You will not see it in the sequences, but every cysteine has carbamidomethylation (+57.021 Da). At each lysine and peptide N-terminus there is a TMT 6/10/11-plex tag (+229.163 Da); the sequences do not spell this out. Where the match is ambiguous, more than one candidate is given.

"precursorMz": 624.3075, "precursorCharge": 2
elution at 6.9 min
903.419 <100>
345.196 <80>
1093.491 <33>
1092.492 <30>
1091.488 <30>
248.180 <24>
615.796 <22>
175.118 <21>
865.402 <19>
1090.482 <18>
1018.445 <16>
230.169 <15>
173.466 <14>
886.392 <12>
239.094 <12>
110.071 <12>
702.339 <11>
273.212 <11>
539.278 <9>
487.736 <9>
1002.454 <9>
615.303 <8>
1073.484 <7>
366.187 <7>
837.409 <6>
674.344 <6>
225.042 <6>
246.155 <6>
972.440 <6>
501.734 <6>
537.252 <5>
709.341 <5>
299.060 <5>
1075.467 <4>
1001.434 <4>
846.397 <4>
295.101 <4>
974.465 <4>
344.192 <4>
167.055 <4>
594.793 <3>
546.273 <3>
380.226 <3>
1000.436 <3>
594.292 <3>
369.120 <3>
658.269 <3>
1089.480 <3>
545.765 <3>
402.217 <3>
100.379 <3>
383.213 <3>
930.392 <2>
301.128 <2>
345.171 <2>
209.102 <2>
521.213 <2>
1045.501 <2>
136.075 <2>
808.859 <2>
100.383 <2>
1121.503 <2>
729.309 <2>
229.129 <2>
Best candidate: N(deam)GHYYHAR - 99%
Formula: C53[13C]4H79N16[15N]O15
Precursor mass error: -3.3 ppm
Share of listed intensity explained: 58%
Backbone bonds with an ion: 7 of 7
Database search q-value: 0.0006
Precursor neutral mass: 1246.600 Da
Stretches of unproven order: none
Fragment annotation:
- 110.071: imm(H)
- 136.075: imm(Y)
- 175.118: y1
- 209.102: internal HA
- 229.129: y2-NH3
- 230.169: tag ion
- 246.155: y2
- 301.128: internal HY
- 345.196: b1
- 366.187: y3-NH3
- 383.213: y3
- 402.217: b2
- 501.734: b6++
- 521.213: internal GHYY
- 537.252: b7++
- 539.278: b3
- 546.273: y4
- 615.303: p-H2O++
- 615.796: p-NH3++
- 674.344: a4
- 702.339: b4
- 709.341: y5
- 837.409: a5
- 846.397: y6
- 865.402: b5
- 886.392: y7-NH3
- 903.419: y7
- 974.465: a6
- 1002.454: b6

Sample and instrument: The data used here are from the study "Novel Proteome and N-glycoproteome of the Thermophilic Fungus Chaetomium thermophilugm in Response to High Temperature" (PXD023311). Taxon: Thermochaetoides thermophila. Sample details: strain: CGMCC 3.17990; material: mycelium; medium: CCM medium; time: 3 days growth; temperature: 30, 50 and 55 °C mixed in one TMT set; fraction: 12. Cleaved with trypsin. Fragment spectra were generated by HCD and measured on Q Exactive Plus.